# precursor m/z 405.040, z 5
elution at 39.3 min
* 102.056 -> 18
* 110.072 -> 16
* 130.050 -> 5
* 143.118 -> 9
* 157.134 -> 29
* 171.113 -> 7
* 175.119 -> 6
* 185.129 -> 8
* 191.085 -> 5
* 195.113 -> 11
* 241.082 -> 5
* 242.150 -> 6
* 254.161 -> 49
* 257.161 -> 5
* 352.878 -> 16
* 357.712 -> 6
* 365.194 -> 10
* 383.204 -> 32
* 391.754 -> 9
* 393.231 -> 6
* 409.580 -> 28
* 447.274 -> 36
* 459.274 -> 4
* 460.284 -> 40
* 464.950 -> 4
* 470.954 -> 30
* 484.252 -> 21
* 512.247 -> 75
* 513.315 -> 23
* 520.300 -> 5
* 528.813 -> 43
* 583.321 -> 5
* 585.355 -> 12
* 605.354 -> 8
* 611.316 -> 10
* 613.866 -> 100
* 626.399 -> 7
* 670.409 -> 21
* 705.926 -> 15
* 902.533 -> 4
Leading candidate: RPEEVALGLHHRLPALGR 99%
Mods: none
Elemental formula: C89H149N31O23
Monoisotopic mass: 2020.1443 Da
Measured neutral mass: 2020.164 Da
Fragment assignments: immonium E (102.056); immonium H (110.072); internal-VA-CO (143.118); internal-AL-CO (157.134); internal-VA (171.113); y1 (175.119); internal-AL (185.129); internal-ALG (242.150); b2 (254.161); y5^2 (257.161); y9^3 (352.878); b3-H2O (365.194); b3 (383.204); y7^2 (391.754); y11^3 (409.580); y12^3 (447.274); y8^2 (460.284); y13^3 (470.954); a4 (484.252); b4 (512.247); y5 (513.315); y9-NH3^2 (520.300); y9^2 (528.813); a5 (583.321); y10^2 (585.355); y11-NH3^2 (605.354); b5 (611.316); y11^2 (613.866); y6 (626.399); y12^2 (670.409); y13^2 (705.926); y8-NH3 (902.533)

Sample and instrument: Taxonomy: Homo sapiens. Sample details: strain: HEK293; material: cells; fraction: 08. Digest: trypsin. Fragmentation: HCD.